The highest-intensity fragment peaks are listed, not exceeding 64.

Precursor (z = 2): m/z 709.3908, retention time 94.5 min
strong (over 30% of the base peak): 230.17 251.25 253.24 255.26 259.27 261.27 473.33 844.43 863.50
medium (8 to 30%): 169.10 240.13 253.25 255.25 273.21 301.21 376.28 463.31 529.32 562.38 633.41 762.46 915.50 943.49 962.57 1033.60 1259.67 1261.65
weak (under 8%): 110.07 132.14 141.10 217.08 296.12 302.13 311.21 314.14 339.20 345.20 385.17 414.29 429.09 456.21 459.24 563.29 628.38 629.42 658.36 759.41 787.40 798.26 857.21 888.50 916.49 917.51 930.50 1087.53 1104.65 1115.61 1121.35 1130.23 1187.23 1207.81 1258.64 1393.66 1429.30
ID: DTPAAVTEAVSK[+229.1629] (0.99)
PTMs: a TMT 6/10/11-plex tag on K12 | Formula: C58[13C]4H105N14[15N]O22 | Calculated monoisotopic mass: 1416.7663 Da | Error: +0.5 ppm | Intensity explained: 23% | Cleavages seen: 10 of 11 | Order not shown by the fragments: D1-T2
Ions assigned: 217.08 b2+, 230.17 cleaved tag, 296.12 b3-H2O+, 314.14 b3+, 376.28 y1+, 385.17 b4+, 456.21 b5+, 463.31 y2+, 562.38 y3+, 633.41 y4+, 762.46 y5+, 863.50 y6+, 962.57 y7+, 1033.60 y8+, 1104.65 y9+

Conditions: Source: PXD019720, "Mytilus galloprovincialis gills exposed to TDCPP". The material is from Mytilus galloprovincialis. Recorded for this sample: run type: fraction series; material: gills; mixed conditions: control, solvent control (acetone) and TDCPP 10 µg/L at 7 and 28 days; extract: high pH reversed-phase peptide fraction; fraction: fraction 1. Protease: trypsin. Data acquired on LTQ Orbitrap Elite.